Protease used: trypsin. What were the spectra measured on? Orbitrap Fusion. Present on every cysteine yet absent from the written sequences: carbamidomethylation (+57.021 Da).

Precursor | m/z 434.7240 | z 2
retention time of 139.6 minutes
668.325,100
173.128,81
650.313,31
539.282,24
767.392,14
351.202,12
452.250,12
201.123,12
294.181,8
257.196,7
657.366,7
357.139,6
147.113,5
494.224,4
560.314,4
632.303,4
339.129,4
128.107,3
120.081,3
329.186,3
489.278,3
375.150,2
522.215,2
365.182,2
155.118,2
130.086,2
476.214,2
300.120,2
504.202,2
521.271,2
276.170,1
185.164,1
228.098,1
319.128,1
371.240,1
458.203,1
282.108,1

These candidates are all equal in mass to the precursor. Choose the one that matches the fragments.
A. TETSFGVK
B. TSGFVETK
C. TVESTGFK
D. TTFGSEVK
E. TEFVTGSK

C.

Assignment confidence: very strong, 99%
Annotation: 147.113 -> y1 | 294.181 -> y2 | 351.202 -> y3 | 452.250 -> y4 | 539.282 -> y5 | 668.325 -> y6 | 767.392 -> y7 | 201.123 -> b2 | 130.086 -> y1-NH3 | 276.170 -> y2-H2O | 521.271 -> y5-H2O | 650.313 -> y6-H2O | 173.128 -> a2 | 375.150 -> int(ESTG) | 120.081 -> imm(F)